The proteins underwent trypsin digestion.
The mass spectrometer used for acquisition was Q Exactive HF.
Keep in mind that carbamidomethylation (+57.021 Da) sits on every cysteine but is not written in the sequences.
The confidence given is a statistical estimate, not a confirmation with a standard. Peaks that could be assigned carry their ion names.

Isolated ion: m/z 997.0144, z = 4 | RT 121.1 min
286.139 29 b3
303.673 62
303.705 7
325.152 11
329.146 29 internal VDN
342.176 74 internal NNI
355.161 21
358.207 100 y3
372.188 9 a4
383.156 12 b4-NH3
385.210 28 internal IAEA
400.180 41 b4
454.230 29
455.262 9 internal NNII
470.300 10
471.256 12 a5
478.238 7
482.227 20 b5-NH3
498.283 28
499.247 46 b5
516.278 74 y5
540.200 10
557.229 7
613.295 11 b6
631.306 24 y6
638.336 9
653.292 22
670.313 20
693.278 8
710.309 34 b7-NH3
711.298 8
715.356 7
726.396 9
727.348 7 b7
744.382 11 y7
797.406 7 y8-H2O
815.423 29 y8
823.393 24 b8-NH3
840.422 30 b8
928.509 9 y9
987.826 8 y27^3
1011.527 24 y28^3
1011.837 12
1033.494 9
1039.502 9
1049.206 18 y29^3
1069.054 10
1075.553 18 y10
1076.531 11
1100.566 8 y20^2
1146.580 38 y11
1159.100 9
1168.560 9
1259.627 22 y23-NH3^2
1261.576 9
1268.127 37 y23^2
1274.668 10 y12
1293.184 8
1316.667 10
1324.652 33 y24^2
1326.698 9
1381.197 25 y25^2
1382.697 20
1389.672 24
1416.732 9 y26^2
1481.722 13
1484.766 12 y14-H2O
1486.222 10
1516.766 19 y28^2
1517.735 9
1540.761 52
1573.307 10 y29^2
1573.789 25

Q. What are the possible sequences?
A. {"AVDNVNNIIAEALIGYDVRDQQAIDKAM(+15.99)IALDGTPNK": 0.99}